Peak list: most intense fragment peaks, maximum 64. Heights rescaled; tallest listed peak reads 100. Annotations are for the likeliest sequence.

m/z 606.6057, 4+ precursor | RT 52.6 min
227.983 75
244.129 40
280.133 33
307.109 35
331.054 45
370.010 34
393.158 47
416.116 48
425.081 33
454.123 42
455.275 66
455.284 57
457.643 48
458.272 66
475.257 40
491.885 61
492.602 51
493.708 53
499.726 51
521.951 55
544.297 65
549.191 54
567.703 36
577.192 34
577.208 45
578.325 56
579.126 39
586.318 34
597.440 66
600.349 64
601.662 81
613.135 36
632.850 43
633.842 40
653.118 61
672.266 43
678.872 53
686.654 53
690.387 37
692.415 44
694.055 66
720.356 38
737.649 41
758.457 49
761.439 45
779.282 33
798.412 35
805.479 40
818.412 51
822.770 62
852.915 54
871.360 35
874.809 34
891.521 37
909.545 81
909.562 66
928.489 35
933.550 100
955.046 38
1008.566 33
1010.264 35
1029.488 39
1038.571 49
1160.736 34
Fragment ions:
455.275 y7++
458.272 b8-H2O++
586.318 y4
632.850 y10++
692.415 b6
805.479 b7
909.545 y7
933.550 b8
1038.571 y8
Peptide: KHLEIAIQLLPEEPLLYYLK (fairly confident, 90%)
Modified residues: none
Elemental formula: C117H187N25O30
Calculated mass: 2422.3876 Da
Share of listed intensity explained: 17%
Bonds covered: 7 of 19
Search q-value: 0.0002

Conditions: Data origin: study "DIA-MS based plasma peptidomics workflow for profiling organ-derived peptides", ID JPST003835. Source species: Mus musculus. The sample: material: liver; extract: endogenous peptide extract. Keep in mind that nobody digested this sample with a protease before measuring it. Instrument | timsTOF HT.